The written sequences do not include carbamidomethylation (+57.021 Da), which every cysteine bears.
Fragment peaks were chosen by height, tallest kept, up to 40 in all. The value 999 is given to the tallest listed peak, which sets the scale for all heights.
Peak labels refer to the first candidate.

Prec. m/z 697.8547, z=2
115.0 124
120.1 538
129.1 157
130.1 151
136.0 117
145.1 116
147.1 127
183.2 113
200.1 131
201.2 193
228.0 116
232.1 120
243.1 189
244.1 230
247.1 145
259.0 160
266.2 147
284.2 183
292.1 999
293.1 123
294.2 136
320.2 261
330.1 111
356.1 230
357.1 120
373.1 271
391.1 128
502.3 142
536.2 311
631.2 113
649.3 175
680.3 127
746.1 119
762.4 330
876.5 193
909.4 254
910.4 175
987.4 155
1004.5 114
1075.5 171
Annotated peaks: y1-H2O (129.1), y1 (147.1), b2 (244.1), y2 (294.2), b3-NH3 (356.1), b3 (373.1), y4 (536.2), y5 (649.3), y6 (762.4), y7 (909.4), y7 M+1 (910.4), y8-H2O (1004.5)
Likeliest peptide: KN[Deamidated]EIM[Oxidation]LLNQM[Oxidation]K - 99%
PTMs: deamidation on N2, oxidation on M5 and oxidation on M10
Calculated monoisotopic mass: 1393.6945 Da
Precursor mass error: +0.2 ppm
Matched intensity: 32%
Cleavages seen: 8 of 10
Observed mass: 1393.695 Da

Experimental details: organism=Plasmodium berghei anka. Conditions of this sample: strain: ANKA. The fragment scans are low resolution (about ±0.5 m/z).